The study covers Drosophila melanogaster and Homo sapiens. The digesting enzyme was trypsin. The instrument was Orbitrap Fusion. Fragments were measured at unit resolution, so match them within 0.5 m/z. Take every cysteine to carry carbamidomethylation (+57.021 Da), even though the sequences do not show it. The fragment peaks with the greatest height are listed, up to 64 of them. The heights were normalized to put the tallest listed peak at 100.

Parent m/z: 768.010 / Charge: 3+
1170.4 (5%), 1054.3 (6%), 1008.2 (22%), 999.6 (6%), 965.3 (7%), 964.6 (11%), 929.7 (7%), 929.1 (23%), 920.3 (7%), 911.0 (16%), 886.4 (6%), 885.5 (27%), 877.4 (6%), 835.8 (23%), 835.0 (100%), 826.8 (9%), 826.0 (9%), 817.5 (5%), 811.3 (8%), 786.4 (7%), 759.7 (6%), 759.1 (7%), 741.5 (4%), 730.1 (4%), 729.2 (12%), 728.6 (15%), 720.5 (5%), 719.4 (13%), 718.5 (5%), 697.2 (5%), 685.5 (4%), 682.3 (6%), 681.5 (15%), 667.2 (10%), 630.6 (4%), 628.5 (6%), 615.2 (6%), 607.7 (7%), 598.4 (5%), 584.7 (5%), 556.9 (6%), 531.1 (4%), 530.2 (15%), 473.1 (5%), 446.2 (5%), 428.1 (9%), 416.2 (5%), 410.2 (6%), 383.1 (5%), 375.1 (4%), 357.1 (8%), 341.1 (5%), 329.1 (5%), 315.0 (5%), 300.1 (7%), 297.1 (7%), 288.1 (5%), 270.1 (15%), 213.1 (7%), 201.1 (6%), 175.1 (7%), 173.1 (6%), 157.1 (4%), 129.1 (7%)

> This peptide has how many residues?
Residue count: 24.

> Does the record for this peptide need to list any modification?
No modification to report.

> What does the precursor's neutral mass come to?
First m/z − 1.00728, then × 3: 2301.008 Da.

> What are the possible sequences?
  SSLSASTPDSLSDNEGSHGGPSGR (almost certain)

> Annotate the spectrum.
ion	m/z
y17++	835.0
y18++	885.5
y19++	929.1
y21++	1008.2
y15++	728.6
b14++	681.5
b3-H2O	270.1
y6	530.2
y20++	964.6
y7	667.2
b5-H2O	428.1
y17-H2O++	826.0
b4-H2O	357.1
y9	811.3
y16++	786.4
y11	1054.3
b3	288.1
y4	416.2
y5	473.1
b5	446.2
y6 13C	531.1
y14++	685.5
b4	375.1

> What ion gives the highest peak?
Peak m/z 835.0 -> y17++: the last 17 residues (PDSLSDNEGSHGGPSGR), charge 2+.